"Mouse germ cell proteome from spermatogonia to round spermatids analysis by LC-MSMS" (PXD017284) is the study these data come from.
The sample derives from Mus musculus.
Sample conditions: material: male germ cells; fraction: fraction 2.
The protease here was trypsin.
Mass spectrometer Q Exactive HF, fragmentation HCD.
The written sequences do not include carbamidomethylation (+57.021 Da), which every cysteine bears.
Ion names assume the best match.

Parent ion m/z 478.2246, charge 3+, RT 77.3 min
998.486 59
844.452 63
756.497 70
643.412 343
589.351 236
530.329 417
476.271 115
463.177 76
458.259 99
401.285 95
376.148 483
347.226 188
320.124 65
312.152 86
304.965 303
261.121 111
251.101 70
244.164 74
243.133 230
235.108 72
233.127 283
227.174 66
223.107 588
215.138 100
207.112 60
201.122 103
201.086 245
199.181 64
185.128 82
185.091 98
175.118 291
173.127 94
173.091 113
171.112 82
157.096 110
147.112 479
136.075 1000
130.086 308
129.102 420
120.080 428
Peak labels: 129.102: y1-H2O, 130.086: y1-NH3, 136.075: Imm-Y, 147.112: y1, 223.107: a2, 251.101: b2, 320.124: b3-H2O, 347.226: y3, 376.148: internal PYD, 458.259: y4-H2O, 463.177: internal SPYD, 476.271: y4, 589.351: y5, 998.486: y8
Sequence: SYSPYDMLESIK
Estimated probability: 99%
Could also be: none
Modifications: none
Monoisotopic mass: 1431.6592 Da
Precursor mass error: -5.0 ppm
Cleavages seen: 6 of 11
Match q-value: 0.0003
From protein: Annexin A2 (Anxa2, P07356)
Residues: 234-245
Precursor neutral mass: 1431.652 Da
Order not shown by the fragments: S1-Y2, S3-P4, Y5-M7, S10-I11
Likely also present: EALLELLR/2 at m/z 478.79, with 175.118: y1, 201.086: b2, 401.285: y3, 530.329: y4, 643.412: y5, 756.497: y6